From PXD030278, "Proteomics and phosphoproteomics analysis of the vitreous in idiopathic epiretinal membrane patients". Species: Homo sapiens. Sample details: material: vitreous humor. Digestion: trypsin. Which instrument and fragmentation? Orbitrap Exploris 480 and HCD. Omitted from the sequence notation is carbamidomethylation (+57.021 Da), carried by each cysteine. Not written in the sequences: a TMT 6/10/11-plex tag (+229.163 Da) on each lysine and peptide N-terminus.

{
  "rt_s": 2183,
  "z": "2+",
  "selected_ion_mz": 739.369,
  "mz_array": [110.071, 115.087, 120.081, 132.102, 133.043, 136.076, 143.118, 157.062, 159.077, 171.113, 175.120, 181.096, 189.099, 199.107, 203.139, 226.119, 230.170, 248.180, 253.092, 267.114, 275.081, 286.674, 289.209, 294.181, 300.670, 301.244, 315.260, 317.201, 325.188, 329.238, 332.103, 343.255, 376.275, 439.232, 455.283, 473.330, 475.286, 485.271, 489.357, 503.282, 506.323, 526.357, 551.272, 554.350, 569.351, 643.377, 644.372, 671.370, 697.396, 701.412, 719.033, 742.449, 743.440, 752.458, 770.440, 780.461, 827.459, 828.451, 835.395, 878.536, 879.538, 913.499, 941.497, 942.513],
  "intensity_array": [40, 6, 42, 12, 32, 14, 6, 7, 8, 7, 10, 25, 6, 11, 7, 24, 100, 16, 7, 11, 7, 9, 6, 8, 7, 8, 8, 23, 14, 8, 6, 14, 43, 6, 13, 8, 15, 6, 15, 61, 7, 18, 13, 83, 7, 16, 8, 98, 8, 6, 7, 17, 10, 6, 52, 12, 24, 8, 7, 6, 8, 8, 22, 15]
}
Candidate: SWPAVGNCSSAL, very high
Mods: only the fixed ones
Chemical formula: C61[13C]4H101N16[15N]O20S
Calculated monoisotopic mass: 1476.7234 Da
Intensity explained: 45%
Backbone bonds with an ion: 8 of 11
From protein: Hemopexin (HPX, P02790)
Protein positions: 181-192
Protein's organism: Homo sapiens
Peptide ends: one end was not made by the enzyme
Residues whose order the peaks leave open: P3-A4, C8-S10
Fragment assignments:
y1	132.102
imm(C(cam))	133.043
y2	203.139
cleaved tag	230.170
a1	289.209
b1	317.201
int PAVG	325.188
int GNC	332.103
int PAVGN	439.232
a2	475.286
b2-H2O	485.271
b2	503.282
a4	643.377
b4	671.370
a5	742.449
b5	770.440
b6	827.459
b7	941.497